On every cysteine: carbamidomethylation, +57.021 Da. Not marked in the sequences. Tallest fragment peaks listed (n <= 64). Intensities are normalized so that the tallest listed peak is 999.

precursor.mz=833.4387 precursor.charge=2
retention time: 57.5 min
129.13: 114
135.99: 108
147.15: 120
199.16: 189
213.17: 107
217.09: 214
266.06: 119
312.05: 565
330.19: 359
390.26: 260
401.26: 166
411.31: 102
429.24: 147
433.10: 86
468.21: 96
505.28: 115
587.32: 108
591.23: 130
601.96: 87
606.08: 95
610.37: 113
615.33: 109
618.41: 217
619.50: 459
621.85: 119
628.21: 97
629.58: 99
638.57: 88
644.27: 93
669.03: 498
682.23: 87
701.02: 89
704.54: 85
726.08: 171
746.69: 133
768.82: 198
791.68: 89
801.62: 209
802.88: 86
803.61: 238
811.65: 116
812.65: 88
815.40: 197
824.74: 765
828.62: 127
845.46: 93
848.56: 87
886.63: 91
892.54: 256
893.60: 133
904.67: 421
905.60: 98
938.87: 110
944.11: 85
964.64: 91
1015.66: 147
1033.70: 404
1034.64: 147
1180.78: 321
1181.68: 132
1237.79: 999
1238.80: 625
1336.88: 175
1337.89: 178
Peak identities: 147.15 [y1+ +K] | 390.26 [y4+ +SGV] | 505.28 [y5+ +D] | 618.41 [y6+ +L] | 746.69 [y7+ +K] | 803.61 [y8+ +G] | 904.67 [y9+ +T] | 1033.70 [y10+ +E] | 1180.78 [y11+ +F] | 591.23 [y11++] | 1237.79 [y12+ +G] | 619.50 [y12++] | 1336.88 [y13+ +V] | 669.03 [y13++] | 217.09 [b2+ +ES] | 330.19 [b3+ +L] | 429.24 [b4+ +V] | 886.63 [y9-H2O+] | 1015.66 [y10-H2O+] | 199.16 [b2-H2O+] | 411.31 [b4-H2O+] | 845.46 [b8-H2O+] | 892.54 [a9+] | 824.74 [prec-H2O++] | 905.60 [y9+ M+1] | 1034.64 [y10+ M+1] | 1181.68 [y11+ M+1] | 1238.80 [y12+ M+1] | 1337.89 [y13+ M+1]
Ranking:
* ESLVGFETGKLDSGVK [0.99]
Mods: none
Calculated mass: 1664.8621 Da
Intensity explained: 65%
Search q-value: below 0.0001
Species: Toxoplasma gondii
Observed mass: 1664.863 Da

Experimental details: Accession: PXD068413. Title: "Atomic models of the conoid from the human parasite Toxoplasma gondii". The sample originates from Toxoplasma gondii. Proteins were cut into peptides with trypsin. Measurements were performed with Orbitrap Eclipse as the instrument. The fragment scans are low resolution (about ±0.5 m/z).